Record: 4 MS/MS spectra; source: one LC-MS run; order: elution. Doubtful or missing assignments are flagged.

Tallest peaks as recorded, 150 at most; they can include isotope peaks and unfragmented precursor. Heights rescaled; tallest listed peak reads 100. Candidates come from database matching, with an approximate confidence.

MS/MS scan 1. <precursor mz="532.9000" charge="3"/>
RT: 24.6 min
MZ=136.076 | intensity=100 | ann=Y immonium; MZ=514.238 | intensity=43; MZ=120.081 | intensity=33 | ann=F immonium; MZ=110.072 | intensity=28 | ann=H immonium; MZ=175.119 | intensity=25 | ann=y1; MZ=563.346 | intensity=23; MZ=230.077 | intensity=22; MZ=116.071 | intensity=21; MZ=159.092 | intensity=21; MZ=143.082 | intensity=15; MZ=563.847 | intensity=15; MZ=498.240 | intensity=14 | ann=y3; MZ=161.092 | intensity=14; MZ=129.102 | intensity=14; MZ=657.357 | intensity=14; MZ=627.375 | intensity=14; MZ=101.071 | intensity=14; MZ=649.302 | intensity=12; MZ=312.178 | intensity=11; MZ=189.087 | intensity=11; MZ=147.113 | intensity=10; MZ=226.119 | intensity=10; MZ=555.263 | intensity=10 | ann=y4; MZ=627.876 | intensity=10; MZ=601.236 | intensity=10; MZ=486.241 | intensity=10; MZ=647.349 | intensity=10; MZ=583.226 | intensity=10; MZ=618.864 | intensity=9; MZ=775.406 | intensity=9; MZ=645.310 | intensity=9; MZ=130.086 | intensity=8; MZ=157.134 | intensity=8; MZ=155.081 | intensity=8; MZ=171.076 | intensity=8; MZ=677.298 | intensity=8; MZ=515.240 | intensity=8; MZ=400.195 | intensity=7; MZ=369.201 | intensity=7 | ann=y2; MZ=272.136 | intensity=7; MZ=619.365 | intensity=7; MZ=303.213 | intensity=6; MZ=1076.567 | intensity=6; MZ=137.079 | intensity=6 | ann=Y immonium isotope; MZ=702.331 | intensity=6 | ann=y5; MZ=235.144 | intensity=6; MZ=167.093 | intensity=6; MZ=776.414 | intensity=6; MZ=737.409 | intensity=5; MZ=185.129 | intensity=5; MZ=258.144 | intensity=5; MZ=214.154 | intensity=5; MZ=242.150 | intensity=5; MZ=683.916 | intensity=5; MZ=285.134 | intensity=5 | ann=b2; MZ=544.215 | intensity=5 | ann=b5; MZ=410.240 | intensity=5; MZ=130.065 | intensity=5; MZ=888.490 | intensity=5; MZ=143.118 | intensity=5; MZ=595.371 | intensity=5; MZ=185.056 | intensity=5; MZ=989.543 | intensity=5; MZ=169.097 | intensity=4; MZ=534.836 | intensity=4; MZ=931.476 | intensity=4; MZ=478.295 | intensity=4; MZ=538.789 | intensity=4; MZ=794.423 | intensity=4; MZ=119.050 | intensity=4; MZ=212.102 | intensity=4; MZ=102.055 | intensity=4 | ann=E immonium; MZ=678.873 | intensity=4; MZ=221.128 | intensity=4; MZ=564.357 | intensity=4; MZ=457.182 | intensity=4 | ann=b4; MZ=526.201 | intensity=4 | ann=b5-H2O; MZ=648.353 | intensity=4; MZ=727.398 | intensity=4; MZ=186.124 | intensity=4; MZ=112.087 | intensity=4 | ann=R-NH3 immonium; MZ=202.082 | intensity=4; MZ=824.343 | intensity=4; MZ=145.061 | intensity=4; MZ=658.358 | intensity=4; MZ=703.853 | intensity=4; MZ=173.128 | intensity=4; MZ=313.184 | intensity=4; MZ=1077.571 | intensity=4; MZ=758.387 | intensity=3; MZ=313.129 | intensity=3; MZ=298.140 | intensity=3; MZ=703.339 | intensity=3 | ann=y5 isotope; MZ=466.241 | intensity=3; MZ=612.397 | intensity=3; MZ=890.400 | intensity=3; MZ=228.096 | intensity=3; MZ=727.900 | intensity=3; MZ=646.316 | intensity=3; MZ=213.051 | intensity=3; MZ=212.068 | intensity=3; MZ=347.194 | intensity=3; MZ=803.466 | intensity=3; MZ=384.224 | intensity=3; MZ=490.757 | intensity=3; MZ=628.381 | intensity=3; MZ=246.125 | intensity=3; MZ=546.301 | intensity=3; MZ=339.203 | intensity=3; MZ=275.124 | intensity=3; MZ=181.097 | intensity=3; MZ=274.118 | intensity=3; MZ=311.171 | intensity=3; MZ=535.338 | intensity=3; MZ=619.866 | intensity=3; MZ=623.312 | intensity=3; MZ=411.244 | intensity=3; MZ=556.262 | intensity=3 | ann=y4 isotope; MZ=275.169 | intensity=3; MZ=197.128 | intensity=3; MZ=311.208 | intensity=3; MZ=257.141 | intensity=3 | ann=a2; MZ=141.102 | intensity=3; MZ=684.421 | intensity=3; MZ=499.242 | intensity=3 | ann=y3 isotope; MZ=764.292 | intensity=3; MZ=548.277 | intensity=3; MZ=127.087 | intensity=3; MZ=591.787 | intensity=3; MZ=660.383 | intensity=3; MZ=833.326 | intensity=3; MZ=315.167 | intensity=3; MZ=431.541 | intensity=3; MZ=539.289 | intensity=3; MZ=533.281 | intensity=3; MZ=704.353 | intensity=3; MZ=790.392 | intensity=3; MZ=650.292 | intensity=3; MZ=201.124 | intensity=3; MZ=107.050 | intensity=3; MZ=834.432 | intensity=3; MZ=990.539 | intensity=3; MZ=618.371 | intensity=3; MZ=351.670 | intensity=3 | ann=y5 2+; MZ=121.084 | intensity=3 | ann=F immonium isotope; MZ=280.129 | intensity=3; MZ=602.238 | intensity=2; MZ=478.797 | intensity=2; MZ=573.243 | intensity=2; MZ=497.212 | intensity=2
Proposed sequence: HFDGSYSTFGEH[+57.0215]R
How sure: uncertain
Could also be: HFDGSYSTFGE[+57.0215]HR [outside chance]
Same sequence; the site is what is uncertain.

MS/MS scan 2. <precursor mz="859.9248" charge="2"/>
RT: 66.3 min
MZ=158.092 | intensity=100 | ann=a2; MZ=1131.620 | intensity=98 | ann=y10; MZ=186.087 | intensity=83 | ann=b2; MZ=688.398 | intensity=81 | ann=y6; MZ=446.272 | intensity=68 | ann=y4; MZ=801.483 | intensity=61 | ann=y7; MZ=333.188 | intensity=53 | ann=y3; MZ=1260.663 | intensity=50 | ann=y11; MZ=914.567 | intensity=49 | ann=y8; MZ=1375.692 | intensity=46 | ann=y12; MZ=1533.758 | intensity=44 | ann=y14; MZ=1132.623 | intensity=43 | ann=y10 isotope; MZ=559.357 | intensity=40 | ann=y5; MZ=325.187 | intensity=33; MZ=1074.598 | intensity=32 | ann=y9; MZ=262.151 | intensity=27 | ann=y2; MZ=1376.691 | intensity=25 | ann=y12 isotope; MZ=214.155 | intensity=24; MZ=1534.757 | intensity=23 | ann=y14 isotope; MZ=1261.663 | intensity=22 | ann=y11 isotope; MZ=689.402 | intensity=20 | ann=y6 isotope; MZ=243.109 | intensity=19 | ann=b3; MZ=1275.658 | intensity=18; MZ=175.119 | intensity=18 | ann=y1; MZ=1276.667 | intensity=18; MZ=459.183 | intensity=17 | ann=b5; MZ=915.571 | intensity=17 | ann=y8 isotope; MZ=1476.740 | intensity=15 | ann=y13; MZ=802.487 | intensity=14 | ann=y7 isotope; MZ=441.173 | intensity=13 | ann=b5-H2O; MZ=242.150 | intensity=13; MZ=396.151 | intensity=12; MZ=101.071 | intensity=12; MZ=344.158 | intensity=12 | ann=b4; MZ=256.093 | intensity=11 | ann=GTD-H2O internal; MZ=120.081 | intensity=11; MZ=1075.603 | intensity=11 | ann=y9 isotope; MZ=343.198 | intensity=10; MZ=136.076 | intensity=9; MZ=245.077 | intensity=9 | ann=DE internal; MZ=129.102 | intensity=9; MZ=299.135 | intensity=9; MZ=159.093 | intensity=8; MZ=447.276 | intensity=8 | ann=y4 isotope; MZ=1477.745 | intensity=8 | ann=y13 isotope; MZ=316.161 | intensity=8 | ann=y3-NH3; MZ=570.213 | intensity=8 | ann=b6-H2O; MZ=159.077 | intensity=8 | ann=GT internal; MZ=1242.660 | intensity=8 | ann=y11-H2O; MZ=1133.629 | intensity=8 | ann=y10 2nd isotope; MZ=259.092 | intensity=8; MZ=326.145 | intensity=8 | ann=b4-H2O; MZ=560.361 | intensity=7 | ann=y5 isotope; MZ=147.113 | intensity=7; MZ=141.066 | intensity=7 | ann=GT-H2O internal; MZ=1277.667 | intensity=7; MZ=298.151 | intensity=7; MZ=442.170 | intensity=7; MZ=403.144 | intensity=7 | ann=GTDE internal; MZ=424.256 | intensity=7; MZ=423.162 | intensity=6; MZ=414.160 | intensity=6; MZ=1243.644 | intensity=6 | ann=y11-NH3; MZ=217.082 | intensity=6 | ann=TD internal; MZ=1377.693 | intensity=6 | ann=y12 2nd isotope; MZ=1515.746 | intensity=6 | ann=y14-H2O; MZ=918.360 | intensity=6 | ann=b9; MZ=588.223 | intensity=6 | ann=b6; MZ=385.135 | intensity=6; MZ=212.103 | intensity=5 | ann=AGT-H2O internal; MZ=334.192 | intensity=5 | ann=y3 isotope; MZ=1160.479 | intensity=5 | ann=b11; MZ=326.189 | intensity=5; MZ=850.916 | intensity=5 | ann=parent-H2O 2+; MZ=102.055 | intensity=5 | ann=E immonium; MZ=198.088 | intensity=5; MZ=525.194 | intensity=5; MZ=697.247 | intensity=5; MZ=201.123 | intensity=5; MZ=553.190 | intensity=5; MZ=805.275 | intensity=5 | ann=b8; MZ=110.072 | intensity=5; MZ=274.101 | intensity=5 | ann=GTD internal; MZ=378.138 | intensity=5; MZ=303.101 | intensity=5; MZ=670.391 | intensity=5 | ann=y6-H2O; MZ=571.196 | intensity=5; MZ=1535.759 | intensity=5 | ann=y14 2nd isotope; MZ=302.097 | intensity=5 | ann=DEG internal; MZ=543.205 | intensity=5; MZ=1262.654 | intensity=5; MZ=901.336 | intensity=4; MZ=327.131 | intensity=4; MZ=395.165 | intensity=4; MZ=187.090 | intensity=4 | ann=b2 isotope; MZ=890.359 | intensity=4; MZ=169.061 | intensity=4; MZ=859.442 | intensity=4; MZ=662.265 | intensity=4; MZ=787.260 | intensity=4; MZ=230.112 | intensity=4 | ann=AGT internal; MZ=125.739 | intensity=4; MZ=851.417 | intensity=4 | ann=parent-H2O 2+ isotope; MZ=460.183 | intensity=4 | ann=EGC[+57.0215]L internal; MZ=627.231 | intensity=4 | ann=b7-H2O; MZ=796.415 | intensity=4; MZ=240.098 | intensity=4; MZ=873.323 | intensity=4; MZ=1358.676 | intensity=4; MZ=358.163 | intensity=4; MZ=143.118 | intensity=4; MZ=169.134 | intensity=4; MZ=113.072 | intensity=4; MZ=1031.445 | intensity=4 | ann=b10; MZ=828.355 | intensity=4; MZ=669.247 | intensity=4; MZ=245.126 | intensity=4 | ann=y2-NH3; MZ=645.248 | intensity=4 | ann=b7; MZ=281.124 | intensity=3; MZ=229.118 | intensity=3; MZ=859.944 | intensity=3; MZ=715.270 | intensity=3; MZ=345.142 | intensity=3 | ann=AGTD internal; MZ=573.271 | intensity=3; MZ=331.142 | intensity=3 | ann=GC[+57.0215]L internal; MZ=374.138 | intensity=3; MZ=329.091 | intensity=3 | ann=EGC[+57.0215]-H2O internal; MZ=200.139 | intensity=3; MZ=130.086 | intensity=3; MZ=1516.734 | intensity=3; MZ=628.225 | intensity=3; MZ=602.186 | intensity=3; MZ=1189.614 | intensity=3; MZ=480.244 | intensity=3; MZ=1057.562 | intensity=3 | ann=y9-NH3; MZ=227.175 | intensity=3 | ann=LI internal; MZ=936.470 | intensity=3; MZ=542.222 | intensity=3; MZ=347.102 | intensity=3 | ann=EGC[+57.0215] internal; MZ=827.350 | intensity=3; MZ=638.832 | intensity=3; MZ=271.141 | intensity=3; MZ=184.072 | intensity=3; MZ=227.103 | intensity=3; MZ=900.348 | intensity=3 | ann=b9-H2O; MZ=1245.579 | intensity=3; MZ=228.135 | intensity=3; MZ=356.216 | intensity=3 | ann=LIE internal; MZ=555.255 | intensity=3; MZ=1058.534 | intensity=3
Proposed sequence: [+57.0215]-GAGTDEGC[+57.0215]LIEILASR
How sure: uncertain

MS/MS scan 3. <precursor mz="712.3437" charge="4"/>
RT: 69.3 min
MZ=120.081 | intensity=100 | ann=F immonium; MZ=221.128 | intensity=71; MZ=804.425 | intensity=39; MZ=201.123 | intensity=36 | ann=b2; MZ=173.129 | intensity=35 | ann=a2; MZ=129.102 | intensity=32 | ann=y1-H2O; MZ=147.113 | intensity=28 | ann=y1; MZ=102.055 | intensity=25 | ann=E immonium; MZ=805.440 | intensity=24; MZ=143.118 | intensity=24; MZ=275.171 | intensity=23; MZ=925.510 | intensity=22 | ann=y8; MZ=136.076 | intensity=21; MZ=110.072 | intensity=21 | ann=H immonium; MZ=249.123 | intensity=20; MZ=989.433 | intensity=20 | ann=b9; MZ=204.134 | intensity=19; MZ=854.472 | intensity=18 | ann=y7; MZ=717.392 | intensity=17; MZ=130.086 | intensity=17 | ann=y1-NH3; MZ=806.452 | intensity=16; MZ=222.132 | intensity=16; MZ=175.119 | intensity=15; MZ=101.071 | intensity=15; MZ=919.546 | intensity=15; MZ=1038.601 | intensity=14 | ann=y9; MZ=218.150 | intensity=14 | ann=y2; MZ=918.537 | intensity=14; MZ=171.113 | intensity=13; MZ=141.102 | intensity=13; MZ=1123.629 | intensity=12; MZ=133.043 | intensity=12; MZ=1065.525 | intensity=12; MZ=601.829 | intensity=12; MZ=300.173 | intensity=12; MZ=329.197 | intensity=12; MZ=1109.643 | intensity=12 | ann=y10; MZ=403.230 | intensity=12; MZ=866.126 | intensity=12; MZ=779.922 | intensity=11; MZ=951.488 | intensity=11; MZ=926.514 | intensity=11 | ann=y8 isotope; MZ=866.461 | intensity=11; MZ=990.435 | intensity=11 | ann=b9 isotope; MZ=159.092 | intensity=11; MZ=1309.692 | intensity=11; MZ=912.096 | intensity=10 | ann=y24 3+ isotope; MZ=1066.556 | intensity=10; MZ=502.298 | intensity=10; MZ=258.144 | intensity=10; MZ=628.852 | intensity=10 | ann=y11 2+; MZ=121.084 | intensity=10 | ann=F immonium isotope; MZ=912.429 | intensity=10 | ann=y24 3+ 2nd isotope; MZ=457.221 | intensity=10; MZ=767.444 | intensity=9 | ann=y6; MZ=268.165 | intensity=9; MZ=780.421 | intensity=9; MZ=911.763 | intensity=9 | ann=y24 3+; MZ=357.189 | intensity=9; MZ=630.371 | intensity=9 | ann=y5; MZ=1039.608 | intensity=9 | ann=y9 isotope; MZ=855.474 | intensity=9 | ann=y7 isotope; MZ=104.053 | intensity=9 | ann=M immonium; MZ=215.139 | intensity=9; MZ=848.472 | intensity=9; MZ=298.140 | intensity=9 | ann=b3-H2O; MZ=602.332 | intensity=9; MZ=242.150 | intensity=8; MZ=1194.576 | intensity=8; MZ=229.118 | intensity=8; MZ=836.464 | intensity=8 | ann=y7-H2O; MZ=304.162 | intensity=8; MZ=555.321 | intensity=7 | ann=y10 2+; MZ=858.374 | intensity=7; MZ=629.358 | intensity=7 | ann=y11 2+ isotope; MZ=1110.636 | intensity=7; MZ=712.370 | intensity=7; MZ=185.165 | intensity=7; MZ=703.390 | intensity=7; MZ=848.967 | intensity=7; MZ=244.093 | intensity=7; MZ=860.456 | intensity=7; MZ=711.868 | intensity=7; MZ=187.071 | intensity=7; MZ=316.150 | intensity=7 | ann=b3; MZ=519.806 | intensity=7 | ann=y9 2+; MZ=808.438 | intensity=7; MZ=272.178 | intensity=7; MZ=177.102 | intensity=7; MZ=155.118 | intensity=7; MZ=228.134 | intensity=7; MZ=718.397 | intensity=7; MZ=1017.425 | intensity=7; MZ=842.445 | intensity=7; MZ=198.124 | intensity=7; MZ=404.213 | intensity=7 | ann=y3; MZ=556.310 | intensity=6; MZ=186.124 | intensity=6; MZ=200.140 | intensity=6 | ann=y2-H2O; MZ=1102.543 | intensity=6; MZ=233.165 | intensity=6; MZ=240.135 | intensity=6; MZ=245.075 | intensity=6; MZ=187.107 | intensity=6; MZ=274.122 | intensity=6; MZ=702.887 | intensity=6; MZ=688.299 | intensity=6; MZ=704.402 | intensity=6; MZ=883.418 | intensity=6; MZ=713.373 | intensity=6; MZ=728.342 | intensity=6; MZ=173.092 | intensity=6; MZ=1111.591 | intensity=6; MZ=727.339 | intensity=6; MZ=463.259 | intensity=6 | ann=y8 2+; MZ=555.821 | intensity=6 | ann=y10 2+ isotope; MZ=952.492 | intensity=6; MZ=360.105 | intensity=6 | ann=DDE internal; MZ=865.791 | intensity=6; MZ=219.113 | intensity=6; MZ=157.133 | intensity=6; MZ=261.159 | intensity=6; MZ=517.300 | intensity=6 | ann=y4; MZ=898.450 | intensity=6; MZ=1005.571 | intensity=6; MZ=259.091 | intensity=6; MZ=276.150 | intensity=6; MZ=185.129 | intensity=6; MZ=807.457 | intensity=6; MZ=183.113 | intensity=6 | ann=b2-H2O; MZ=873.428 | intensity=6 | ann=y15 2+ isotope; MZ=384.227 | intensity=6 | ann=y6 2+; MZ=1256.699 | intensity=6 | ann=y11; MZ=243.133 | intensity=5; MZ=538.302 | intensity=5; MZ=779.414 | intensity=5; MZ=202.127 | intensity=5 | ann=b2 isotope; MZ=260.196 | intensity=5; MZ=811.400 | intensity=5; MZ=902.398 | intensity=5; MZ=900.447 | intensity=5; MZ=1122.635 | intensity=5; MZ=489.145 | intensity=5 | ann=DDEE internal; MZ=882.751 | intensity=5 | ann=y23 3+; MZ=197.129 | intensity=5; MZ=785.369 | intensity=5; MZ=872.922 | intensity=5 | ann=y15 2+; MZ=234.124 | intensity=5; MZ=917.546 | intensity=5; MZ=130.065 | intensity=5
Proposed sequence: LSDVDRDGMLDDEEFALASHLIE[+57.0215]AK
How sure: favoured
Could also be: LSDVDRDGMLDDEEFALASH[+57.0215]LIEAK [outside chance]
Same sequence; the site is what is uncertain.

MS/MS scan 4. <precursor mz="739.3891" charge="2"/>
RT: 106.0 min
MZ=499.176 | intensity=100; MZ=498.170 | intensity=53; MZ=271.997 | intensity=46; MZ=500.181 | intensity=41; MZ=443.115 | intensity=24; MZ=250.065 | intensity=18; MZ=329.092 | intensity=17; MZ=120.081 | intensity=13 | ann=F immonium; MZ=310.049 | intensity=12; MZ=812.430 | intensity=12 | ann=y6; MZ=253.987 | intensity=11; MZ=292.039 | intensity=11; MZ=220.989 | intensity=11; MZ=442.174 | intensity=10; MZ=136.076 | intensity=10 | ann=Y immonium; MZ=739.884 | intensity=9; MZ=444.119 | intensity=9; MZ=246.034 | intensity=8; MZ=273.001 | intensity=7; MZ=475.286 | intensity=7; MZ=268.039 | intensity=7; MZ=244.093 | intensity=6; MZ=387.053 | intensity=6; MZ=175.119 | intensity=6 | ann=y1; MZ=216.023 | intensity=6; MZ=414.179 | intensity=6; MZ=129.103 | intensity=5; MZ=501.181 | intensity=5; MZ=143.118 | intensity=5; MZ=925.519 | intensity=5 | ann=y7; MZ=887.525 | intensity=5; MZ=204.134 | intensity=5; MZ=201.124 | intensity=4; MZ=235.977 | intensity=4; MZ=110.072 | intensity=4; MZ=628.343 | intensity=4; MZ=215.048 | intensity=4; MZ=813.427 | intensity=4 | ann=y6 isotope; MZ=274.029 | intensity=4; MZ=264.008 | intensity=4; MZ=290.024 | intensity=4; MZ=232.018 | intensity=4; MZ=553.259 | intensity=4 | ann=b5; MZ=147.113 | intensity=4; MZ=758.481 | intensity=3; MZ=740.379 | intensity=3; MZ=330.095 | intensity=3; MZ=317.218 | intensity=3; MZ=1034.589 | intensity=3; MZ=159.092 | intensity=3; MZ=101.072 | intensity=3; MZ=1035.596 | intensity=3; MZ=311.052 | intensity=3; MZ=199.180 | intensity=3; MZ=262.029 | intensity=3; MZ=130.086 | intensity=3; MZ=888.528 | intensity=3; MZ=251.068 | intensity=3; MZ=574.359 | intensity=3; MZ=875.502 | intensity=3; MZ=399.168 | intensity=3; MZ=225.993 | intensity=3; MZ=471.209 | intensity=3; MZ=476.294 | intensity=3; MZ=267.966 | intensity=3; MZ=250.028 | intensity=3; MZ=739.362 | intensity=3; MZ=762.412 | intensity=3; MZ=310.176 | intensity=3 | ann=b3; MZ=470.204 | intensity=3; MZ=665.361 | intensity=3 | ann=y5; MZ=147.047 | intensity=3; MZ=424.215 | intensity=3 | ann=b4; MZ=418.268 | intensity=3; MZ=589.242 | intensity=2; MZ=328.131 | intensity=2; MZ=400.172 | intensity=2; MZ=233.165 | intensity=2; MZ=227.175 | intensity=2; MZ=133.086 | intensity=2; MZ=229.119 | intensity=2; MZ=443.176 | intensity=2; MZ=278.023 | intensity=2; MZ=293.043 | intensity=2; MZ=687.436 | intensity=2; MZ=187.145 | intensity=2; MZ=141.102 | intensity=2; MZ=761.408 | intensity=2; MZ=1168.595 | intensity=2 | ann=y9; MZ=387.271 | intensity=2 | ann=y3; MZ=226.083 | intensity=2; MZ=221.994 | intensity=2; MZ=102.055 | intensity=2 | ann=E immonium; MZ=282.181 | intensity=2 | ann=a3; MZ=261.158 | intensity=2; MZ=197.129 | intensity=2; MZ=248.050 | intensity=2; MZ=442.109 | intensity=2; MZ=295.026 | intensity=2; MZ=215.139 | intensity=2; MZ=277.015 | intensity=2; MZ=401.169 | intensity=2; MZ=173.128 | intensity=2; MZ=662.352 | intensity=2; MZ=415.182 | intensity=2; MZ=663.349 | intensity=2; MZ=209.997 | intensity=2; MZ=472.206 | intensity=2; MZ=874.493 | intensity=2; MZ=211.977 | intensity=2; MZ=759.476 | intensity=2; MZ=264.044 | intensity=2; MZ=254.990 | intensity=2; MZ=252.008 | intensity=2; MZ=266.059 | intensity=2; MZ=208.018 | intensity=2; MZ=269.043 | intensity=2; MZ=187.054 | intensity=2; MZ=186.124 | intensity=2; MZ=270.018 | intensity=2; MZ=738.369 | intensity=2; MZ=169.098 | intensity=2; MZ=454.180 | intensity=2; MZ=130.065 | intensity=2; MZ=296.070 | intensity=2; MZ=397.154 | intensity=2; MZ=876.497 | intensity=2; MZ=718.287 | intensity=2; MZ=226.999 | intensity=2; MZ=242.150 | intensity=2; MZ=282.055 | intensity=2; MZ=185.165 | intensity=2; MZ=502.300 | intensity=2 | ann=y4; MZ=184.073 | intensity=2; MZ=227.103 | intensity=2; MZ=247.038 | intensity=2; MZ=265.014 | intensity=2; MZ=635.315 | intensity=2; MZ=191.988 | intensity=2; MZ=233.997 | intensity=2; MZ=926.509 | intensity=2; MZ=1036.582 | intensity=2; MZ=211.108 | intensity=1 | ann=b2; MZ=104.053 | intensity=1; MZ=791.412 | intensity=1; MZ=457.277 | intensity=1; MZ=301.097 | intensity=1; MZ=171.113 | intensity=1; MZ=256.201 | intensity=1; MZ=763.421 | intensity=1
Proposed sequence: IN[-17.0265]VNEIFYDLVR
How sure: outside chance

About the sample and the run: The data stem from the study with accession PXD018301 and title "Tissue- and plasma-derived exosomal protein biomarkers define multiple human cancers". Species in the dataset: Homo sapiens and Mus musculus. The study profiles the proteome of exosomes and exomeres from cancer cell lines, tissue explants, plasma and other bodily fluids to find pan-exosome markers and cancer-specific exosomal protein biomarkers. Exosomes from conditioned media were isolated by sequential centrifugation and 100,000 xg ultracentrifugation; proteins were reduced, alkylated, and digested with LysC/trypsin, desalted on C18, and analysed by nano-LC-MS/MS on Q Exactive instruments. The peptides come from proteins digested with trypsin. Fragmentation: HCD.